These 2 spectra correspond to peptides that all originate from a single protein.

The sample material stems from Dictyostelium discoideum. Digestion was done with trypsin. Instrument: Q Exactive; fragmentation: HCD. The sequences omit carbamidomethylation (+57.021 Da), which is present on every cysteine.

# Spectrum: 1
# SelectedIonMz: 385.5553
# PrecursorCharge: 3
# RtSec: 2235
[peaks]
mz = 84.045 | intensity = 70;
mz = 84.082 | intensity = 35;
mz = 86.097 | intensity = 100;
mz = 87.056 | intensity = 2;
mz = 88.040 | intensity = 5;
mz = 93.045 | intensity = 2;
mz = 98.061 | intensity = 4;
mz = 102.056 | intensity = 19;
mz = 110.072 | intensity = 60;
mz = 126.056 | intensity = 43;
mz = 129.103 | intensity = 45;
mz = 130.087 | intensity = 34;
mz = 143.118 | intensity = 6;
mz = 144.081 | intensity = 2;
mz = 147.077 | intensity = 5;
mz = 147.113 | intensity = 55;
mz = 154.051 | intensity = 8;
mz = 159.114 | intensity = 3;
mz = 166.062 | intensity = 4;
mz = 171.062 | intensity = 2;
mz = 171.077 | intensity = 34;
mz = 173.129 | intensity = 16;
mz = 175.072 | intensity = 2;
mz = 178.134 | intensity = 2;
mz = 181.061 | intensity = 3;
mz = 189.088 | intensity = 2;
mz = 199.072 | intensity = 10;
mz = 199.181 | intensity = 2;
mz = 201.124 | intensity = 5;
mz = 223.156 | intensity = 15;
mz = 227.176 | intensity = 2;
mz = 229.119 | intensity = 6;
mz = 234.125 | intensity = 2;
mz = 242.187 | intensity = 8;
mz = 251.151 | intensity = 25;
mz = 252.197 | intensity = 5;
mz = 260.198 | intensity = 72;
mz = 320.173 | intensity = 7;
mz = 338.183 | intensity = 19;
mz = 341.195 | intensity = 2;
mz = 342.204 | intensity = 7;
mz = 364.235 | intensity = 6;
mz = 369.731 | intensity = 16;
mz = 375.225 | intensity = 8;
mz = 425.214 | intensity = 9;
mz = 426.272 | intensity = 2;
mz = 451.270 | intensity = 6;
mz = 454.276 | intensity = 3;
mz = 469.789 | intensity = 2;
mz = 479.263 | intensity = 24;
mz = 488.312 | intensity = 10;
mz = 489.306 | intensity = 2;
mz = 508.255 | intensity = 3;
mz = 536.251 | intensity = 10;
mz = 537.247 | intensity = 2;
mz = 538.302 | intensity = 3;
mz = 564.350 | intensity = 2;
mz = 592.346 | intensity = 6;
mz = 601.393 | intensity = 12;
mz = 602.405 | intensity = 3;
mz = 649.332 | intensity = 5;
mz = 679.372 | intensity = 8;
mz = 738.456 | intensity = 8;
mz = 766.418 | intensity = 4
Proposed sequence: ESSIHIIDIK
Match confidence: firm
Peak annotations: Imm-L/I 86.097, y2 260.198, Imm-E-H2O 84.045, Imm-H 110.072, y1 147.113, y1-H2O 129.103, Imm-K-NH3 84.082, y1-NH3 130.087, int. IH 251.151, int. HIID 479.263, a1 102.056, int. SIH 338.183, int. SI-CO 173.129, y6++ 369.731, int. IH-CO 223.156, y5 601.393, b2-H2O 199.072, b5-H2O 536.251, y4 488.312, int. SSIH 425.214, y2-H2O 242.187, y6 738.456, y3 375.225, int. SIH-H2O 320.173, int. IID 342.204, int. ID 229.119, int. SIHI 451.270, int. IHI 364.235, Imm-D 88.040, b6-H2O 649.332, int. SS-CO 147.077, int. SI 201.124, int. II 227.176, int. II-CO 199.181, y7++ 426.272, y8++ 469.789, int. SS 175.072, a2 189.088

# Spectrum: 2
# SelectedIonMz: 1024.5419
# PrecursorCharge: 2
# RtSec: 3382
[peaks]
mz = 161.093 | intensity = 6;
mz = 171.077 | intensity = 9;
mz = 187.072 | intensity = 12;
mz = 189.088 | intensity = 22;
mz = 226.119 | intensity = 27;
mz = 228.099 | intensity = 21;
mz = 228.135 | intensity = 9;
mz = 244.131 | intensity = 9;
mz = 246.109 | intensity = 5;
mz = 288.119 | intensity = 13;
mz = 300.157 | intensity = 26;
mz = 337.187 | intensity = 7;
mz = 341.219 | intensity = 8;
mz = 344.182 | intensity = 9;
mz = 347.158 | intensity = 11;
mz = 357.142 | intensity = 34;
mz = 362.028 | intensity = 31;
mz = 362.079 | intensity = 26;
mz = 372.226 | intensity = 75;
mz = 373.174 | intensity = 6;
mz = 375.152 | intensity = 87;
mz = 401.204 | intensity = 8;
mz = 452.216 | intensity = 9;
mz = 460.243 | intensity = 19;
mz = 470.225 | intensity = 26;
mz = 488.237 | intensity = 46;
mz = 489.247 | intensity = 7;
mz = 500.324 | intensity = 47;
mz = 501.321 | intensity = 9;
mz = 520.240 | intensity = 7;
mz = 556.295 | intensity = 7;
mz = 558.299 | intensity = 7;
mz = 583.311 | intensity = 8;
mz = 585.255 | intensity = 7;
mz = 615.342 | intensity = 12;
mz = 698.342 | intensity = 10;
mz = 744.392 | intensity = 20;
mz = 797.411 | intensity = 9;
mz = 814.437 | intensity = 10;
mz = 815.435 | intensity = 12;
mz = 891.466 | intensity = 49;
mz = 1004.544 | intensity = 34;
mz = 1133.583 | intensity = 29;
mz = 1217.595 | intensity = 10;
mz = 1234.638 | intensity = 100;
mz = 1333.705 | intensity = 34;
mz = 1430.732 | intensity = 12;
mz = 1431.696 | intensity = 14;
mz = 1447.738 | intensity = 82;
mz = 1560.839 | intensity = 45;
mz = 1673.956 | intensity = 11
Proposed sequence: STGEILNVTEIFEDKPQK
Match confidence: firm
Peak annotations: y10 1234.638, b4 375.152, y12 1447.738, y3 372.226, y7 891.466, y4 500.324, b5 488.237, y13 1560.839, y8 1004.544, b4-H2O 357.142, y11 1333.705, y9 1133.583, int. PQ 226.119, int. GEI 300.157, b5-H2O 470.225, b2 189.088, b3-H2O 228.099, y6 744.392, a5 460.243, int. TGE 288.119, int. GE 187.072, y5 615.342, y12-NH3 1430.732, a4 347.158, b8 814.437, y10-NH3 1217.595, b7-NH3 698.342, int. DK 244.131, b2-H2O 171.077, int. LN 228.135, int. TEI 344.182, b8-NH3 797.411, int. ILN 341.219, int. TGEI 401.204, b6-H2O 583.311, int. FEDK 520.240, y9-H2O++ 558.299, int. EDK 373.174, a2 161.093, b3 246.109

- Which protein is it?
  Large ribosomal subunit protein eL20 (rpl18a, Q54MK8).

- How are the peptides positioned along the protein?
  STGEILNVTEIFEDKPQK (53-70), ESSIHIIDIK (117-126).

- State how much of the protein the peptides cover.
  The peptides include 28 of the 171 residues of the protein (16%).